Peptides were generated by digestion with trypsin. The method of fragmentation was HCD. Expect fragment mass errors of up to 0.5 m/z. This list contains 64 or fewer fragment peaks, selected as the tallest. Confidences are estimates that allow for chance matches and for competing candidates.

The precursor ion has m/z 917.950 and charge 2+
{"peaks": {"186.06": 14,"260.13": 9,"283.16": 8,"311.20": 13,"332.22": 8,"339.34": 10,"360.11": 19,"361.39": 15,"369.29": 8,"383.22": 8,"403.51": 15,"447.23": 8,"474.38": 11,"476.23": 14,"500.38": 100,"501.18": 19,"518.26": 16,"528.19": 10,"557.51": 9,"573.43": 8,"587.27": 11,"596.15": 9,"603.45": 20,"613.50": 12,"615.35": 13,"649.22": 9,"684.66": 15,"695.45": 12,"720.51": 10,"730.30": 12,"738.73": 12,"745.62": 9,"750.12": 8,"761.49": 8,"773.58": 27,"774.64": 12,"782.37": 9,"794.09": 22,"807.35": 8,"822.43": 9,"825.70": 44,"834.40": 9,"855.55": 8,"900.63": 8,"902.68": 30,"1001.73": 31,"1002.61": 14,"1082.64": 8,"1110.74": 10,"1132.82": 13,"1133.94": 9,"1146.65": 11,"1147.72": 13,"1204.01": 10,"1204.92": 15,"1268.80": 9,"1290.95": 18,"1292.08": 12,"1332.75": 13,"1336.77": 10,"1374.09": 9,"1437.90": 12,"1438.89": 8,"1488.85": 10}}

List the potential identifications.
  ANPDM[+15.9949]SAMVEGIELTLK (high, 98%)

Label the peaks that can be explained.
b3 (283.16), y3 (361.39), y4 (474.38), y5 (603.45), b6-NH3 (615.35), y7 (773.58), y7+i (774.64), y15^2 (825.70), b8 (834.40), y8 (902.68), y9 (1001.73), y9+i (1002.61), y10 (1132.82), y10+i (1133.94), y12 (1290.95), y12+i (1292.08), y13 (1437.90), y13+i (1438.89)

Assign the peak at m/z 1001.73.
The ion at m/z 1001.73 is y9, corresponding to the last 9 residues (VEGIELTLK), charge 1+.

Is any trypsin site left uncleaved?
Count: 0.

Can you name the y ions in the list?
y3, y4, y5, y7, y8, y9, y10, y12, y13 and y15.